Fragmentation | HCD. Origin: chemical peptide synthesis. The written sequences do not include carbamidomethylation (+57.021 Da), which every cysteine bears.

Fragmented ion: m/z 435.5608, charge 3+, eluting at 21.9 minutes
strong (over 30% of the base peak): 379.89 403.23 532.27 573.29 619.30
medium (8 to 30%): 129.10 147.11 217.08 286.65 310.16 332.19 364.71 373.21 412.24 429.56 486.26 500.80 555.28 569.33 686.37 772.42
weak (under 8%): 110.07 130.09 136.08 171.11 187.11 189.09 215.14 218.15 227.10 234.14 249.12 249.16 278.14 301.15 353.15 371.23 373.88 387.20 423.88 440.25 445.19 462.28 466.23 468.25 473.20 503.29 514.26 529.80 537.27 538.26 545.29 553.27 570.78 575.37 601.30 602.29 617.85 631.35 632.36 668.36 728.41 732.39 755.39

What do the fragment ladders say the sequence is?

Charge 3+ and m/z 435.5608 put the neutral mass of the precursor at 1303.661 Da.

Reading the y ions from the C-terminus, with water plus a proton (19.018) as the start:
y1 147.11: +128.09 = K
y2 218.15: +71.04 = A
y3 332.19: +114.04 = N
y4 403.23: +71.04 = A
y5 532.27: +129.04 = E
y6 619.30: +87.03 = S
y7 732.39: +113.09 = L/I
Spacing between the final y ion and MH+: 572.28 = a gap that this step does not resolve

Start at 1.007 (a proton) and follow the b series from the N-terminus:
b? 371.23: +370.22 = a gap that this step does not resolve
b? 486.26: +115.03 = D
b? 573.29: +87.03 = S
b? 686.37: +113.08 = L/I

What the steps support is <370.22>DSLSEANAK; they leave the rest open. L = Leu or Ile.

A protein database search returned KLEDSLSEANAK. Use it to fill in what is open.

Gap 370.22 -> KLE (370.222)
The peptide's calculated mass is 1303.662 Da.

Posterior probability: 99%
Labelled peaks:
129.10  y1-H2O
130.09  y1-NH3
147.11  y1
189.09  internal-SE-CO
217.08  internal-SE
218.15  y2
278.14  b5-H2O++
301.15  y6-H2O++
310.16  y6++
332.19  y3
371.23  b3
387.20  b7++
403.23  y4
429.56  precursor-H2O+++
445.19  internal-LEDS
468.25  b4-H2O
486.26  b4
514.26  y5-H2O
532.27  y5
545.29  a5
555.28  b5-H2O
570.78  b11-H2O++
573.29  b5
601.30  y6-H2O
619.30  y6
668.36  b6-H2O
686.37  b6
732.39  y7
755.39  b7-H2O